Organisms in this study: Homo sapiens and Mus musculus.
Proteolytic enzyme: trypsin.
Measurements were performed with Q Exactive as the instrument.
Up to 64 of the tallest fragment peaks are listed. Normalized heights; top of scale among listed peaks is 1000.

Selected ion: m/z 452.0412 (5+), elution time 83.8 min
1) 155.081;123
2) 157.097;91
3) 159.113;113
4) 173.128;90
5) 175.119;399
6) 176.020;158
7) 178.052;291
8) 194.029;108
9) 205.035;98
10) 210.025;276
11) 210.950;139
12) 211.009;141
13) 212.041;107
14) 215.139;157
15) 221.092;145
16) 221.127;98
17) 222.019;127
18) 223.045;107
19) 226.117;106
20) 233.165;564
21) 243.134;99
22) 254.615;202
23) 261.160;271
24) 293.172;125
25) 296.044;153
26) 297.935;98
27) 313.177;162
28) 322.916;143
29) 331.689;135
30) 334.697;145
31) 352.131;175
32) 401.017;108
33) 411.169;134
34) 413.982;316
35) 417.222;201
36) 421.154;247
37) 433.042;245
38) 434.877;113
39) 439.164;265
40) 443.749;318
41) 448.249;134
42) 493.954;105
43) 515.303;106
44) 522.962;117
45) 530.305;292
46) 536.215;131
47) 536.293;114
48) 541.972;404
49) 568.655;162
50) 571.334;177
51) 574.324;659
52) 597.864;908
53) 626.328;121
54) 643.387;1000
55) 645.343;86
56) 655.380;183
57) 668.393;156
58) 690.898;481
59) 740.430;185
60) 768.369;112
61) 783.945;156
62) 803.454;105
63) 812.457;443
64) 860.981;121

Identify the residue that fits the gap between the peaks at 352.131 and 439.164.
The difference is 87.033, which corresponds to serine (S), residue mass 87.032.

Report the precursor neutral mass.
Subtract 1.00728 from the m/z and multiply the result by 5: 2255.170 Da.

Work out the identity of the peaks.
y1 at 175.119 | y4 at 571.334 | y5 at 668.393 | y5²⁺ at 334.697 | y9²⁺ at 597.864 | y10²⁺ at 655.380 | y11²⁺ at 690.898 | y12²⁺ at 740.430 | y12³⁺ at 493.954 | y13²⁺ at 783.945 | y13³⁺ at 522.962 | y14²⁺ at 812.457 | y14³⁺ at 541.972 | y15²⁺ at 860.981 | y15³⁺ at 574.324 | b2 at 221.092 | b3 at 352.131 | b4 at 439.164 | b5 at 536.215 | y14-H2O²⁺ at 803.454 | b4-H2O at 421.154 | a4 at 411.169 | internal PG at 155.081

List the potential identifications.
YGMSPPGSVADKRKNPPWIR
Confidence: 99%

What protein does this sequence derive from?
Large ribosomal subunit protein uL24m (MRPL24, Q96A35, Homo sapiens), residues 21 to 40.

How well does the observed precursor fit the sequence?
The theoretical value, m/z 452.0399, yields a relative error of +2.8 ppm.